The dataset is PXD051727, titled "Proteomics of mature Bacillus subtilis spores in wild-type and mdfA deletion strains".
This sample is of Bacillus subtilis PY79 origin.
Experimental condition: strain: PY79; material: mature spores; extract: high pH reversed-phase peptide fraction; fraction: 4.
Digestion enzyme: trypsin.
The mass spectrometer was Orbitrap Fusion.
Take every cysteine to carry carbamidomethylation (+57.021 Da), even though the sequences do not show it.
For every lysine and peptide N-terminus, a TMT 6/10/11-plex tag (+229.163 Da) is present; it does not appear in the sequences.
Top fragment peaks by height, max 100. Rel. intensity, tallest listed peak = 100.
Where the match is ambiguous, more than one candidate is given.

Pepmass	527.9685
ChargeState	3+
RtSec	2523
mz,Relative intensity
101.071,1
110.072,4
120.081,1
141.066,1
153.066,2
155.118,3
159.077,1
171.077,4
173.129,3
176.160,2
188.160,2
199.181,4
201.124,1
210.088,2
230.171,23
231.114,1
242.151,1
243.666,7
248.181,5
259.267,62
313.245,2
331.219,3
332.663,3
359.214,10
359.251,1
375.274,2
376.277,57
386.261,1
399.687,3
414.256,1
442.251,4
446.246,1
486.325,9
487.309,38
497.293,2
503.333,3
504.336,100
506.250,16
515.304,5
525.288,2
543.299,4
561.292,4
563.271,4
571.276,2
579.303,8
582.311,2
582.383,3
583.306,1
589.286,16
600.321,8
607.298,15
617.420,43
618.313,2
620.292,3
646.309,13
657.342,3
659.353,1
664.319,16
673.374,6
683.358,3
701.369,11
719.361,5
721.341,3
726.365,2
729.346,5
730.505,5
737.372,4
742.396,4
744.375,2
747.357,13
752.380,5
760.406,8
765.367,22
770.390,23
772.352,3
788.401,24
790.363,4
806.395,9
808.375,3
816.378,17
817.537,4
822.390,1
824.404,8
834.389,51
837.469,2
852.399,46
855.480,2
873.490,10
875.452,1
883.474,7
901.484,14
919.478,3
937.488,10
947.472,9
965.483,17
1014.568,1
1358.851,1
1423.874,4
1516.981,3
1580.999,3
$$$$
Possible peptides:
- EM(ox)TGTSLIQK (confident, 99%)
PTMs: oxidation on M2
Molecular formula: C62[13C]8H122N14[15N]2O22S
Calculated monoisotopic mass: 1580.8849 Da
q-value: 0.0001
Precursor neutral mass: 1580.884 Da
Ion assignments:
m/z 101.071: imm(Q)
m/z 141.066: internal-TG-H2O
m/z 159.077: internal-TG
m/z 173.129: internal-SL-CO
m/z 201.124: internal-SL
m/z 230.171: cleaved tag
m/z 242.151: internal-IQ
m/z 331.219: a1
m/z 359.214: b1
m/z 359.251: y1-NH3
m/z 376.277: y1
m/z 442.251: b2-CH4SO
m/z 486.325: y2-H2O
m/z 487.309: y2-NH3
m/z 504.336: y2
m/z 506.250: b2
m/z 543.299: b3-CH4SO
m/z 579.303: a3
m/z 589.286: b3-H2O
m/z 600.321: b4-CH4SO
m/z 607.298: b3
m/z 617.420: y3
m/z 646.309: b4-H2O
m/z 664.319: b4
m/z 701.369: b5-CH4SO
m/z 730.505: y4
m/z 737.372: a5
m/z 747.357: b5-H2O
m/z 765.367: b5
m/z 788.401: b6-CH4SO
m/z 817.537: y5
m/z 824.404: a6
m/z 834.389: b6-H2O
m/z 852.399: b6
m/z 901.484: b7-CH4SO
m/z 937.488: a7
m/z 947.472: b7-H2O
m/z 965.483: b7
m/z 1014.568: b8-CH4SO